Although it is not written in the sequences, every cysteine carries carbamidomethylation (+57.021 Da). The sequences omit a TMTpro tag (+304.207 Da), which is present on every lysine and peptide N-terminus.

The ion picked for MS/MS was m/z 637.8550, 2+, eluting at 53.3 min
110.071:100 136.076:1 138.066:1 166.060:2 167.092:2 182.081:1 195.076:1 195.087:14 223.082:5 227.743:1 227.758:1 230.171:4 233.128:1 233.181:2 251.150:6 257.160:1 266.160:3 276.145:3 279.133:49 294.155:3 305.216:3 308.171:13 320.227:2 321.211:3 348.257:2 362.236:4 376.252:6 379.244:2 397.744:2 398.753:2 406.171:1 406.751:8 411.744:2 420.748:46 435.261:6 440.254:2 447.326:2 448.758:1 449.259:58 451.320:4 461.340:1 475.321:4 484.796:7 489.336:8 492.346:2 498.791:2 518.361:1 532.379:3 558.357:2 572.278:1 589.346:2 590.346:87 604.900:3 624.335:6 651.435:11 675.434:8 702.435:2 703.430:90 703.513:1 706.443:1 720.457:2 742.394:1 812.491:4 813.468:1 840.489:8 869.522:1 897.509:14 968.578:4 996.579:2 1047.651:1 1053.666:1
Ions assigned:
| m/z | ion |
|---|---|
| 182.081 | y1+ +Y |
| 279.133 | y2+ +P |
| 572.278 | y5+ +HGV |
| 362.236 | b1+ +G |
| 475.321 | b2+ +I |
| 590.346 | b3+ +D |
| 703.430 | b4+ +I |
| 840.489 | b5+ +H |
| 420.748 | b5++ |
| 897.509 | b6+ +G |
| 449.259 | b6++ |
| 996.579 | b7+ +V |
| 498.791 | b7++ |
| 411.744 | b5-H2O++ |
| 440.254 | b6-H2O++ |
| 447.326 | a2+ |
| 675.434 | a4+ |
| 812.491 | a5+ |
| 968.578 | a7+ |
| 167.092 | internal HG-CO |
| 195.087 | internal HG |
| 251.150 | internal IH |
| 294.155 | internal HGV |
| 308.171 | internal IHG |
| 110.071 | immonium H |
| 136.076 | immonium Y |
| 305.216 | tag ion |
Peptide candidates:
- GIDIHGVPY - almost certain
Elemental formula: C53[13C]7H92N12[15N]2O16
Backbone bonds with an ion: 8 of 8
Source protein: ATP-dependent RNA helicase DDX1 (DDX1, Q92499)
Residues: 578-586
Species: Homo sapiens
Observed mass: 1273.695 Da
Specificity: one end was not made by the enzyme

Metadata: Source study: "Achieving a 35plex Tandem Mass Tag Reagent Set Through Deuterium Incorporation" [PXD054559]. The analysed material came from Homo sapiens. The sample: material: cells. Peptides were generated by digestion with trypsin. The fragmentation method was HCD.